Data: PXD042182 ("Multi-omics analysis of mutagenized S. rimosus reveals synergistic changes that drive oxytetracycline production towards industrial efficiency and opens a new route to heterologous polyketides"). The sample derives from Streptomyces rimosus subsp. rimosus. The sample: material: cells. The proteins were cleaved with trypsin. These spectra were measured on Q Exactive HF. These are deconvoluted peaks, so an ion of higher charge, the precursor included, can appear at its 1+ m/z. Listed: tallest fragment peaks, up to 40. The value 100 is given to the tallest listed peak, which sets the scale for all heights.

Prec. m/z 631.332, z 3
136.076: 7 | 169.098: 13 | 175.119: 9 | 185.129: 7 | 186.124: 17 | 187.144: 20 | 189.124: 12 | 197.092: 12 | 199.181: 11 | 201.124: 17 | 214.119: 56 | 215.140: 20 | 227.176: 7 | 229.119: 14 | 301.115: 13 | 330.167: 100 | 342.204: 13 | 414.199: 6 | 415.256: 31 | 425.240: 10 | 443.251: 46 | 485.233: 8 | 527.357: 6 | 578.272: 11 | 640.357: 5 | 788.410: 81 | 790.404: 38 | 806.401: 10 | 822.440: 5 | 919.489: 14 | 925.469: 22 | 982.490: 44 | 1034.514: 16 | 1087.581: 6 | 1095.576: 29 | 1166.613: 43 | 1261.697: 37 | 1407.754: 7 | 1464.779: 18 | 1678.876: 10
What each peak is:
175.12	y1
578.27	y6
788.41	y8
925.47	y9
982.49	y10
1095.58	y11
1166.61	y12
640.36	y13++
1407.75	y15
1464.78	y16
790.40	y17++
1678.88	y18
214.12	b2
485.23	b5
1261.70	y13-H2O
197.09	b2-NH3
186.12	a2
185.13	int AI
301.12	int N(deam)GGA
Ranking:
#1 VNVN(deam)GGAIALGHPIGMSGAR (confidence 0.98)
PTMs: deamidation on N4
Share of listed intensity explained: 55%
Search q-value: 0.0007
Protein: Probable acetyl-CoA acetyltransferase (SRIMR7_12435, A0ABY3Z019)
Position in protein: 345-364